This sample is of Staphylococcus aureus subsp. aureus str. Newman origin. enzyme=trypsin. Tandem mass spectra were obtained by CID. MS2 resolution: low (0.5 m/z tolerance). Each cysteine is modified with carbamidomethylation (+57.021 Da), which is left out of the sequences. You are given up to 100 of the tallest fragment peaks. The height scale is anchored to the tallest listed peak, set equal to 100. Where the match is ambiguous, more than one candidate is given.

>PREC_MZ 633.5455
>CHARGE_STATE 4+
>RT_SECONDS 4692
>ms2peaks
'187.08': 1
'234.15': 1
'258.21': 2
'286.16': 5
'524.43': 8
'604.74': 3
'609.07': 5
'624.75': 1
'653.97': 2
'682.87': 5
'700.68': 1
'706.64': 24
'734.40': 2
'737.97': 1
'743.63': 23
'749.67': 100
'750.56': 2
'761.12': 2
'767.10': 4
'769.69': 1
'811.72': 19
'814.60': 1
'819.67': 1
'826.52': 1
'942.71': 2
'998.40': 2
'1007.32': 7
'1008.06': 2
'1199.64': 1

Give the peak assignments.
y(9)++ (524.43), y(18)+++ (682.87), y(19)+++ (706.64), y(20)+++ (749.67), y(21)+++ (811.72), b(2) (286.16), y(16)-H2O++ (942.71), y(20)-H2O+++ (743.63), a(2) (258.21)

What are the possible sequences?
{"VWEASGHLNNFNDPMIDNKDSK": "99%"}